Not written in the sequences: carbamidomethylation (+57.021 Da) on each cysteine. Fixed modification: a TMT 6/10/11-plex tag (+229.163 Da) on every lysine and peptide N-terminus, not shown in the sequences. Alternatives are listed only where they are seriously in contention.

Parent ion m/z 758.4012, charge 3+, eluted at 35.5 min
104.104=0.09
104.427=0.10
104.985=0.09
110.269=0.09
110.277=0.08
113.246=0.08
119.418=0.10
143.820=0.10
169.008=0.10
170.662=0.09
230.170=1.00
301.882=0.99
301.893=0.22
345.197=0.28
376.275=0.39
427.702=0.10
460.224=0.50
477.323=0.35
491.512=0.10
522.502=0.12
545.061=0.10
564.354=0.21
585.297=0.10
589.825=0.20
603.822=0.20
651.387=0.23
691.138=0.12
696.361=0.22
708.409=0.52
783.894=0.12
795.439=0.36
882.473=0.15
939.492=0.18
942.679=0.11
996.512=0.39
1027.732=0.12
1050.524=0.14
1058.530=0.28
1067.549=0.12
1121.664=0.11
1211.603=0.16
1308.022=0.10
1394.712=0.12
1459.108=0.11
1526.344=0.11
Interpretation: DDKGSTGSAGGSSGSSTK
Match probability: 99%
Chemical formula: C83[13C]12H160N23[15N]3O37 | Precursor mass error: +2.9 ppm | Bond coverage: 13 of 17 | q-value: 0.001 | Protein's organism: Mus musculus | Precursor neutral mass: 2272.182 Da | Stretches of unproven order: K3-T6, G7-S8
Ions assigned:
104.104=0.09 "?"
104.427=0.10 "?"
104.985=0.09 "?"
110.269=0.09 "?"
110.277=0.08 "?"
113.246=0.08 "?"
119.418=0.10 "?"
143.820=0.10 "?"
169.008=0.10 "?"
170.662=0.09 "?"
230.170=1.00 "cleaved tag"
301.882=0.99 "?"
301.893=0.22 "?"
345.197=0.28 "b_1"
376.275=0.39 "y_1"
427.702=0.10 "?"
460.224=0.50 "b_2"
477.323=0.35 "y_2"
491.512=0.10 "?"
522.502=0.12 "?"
545.061=0.10 "?"
564.354=0.21 "y_3"
585.297=0.10 "?"
589.825=0.20 "?"
603.822=0.20 "b_8²⁺"
651.387=0.23 "y_4"
691.138=0.12 "?"
696.361=0.22 "b_11²⁺"
708.409=0.52 "y_5"
783.894=0.12 "?"
795.439=0.36 "y_6"
882.473=0.15 "y_7"
939.492=0.18 "y_8"
942.679=0.11 "?"
996.512=0.39 "y_9"
1027.732=0.12 "?"
1050.524=0.14 "y_10-NH3"
1058.530=0.28 "?"
1067.549=0.12 "y_10"
1121.664=0.11 "?"
1211.603=0.16 "y_12"
1308.022=0.10 "?"
1394.712=0.12 "?"
1459.108=0.11 "?"
1526.344=0.11 "?"

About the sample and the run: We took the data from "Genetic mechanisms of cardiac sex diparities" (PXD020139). Species sampled: Mus musculus. Experimental condition: material: heart; mixed conditions: sexes and strains or genotypes in one TMT set; fraction: 3. enzyme=trypsin. Fragment spectra were generated by HCD and measured on Q Exactive HF.